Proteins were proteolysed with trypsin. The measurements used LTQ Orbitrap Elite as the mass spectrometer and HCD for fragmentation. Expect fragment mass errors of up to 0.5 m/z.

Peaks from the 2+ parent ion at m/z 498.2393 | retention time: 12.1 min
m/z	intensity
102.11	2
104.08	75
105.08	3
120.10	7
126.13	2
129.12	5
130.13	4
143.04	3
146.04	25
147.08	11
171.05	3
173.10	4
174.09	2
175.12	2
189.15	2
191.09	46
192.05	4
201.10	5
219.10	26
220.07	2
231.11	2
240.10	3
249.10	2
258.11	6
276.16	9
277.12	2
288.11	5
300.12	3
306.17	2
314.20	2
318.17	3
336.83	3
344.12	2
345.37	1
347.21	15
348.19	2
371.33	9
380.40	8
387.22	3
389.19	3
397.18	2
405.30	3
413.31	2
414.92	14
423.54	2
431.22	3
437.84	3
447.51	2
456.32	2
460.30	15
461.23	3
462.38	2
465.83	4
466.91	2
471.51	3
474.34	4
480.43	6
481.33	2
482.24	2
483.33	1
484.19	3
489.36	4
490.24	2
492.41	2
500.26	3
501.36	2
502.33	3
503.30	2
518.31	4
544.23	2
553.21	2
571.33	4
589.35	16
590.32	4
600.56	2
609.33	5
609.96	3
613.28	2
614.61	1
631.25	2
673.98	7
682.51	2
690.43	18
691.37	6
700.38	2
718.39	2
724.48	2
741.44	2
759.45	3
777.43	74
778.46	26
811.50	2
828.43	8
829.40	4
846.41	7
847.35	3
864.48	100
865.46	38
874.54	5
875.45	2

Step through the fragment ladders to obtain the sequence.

Precursor record: m/z 498.2393 | charge 2+ | neutral mass 994.464 Da.

y ions in order from the C-terminus, measured from water plus a proton (19.018):
y2 276.16: +257.14 = a gap that could be A + W, or E + K/Q, or R + T
y3 347.21: +71.05 = A
y4 460.30: +113.09 = L/I
y5 589.35: +129.05 = E
y6 690.43: +101.08 = T
y7 777.43: +87.00 = S
y8 864.48: +87.05 = S
Taking the last y ion from MH+ leaves 130.99 = M

Putting the steps together: MSSTELA<257.14>. This is not a full sequence. I and L are not distinguished.

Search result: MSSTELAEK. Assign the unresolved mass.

The gap of 257.14 is EK, calculated 257.138.
Whole peptide: calculated 994.464 Da, measured 994.464.

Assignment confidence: 99%
Explained peaks: 864.48: y8, 777.43: y7, 191.09: a2, 865.46: y8 iso1, 219.10: b2, 778.46: y7 iso1, 690.43: y6, 589.35: y5, 347.21: y3, 460.30: y4, 276.16: y2, 380.40: y7-18(2+), 846.41: y8-18, 691.37: y6 iso1, 129.12: y1-18, 288.11: b3-18, 201.10: b2-18, 571.33: y5-18, 590.32: y5 iso1, 518.31: b5-18, 461.23: y4 iso1, 759.45: y7-18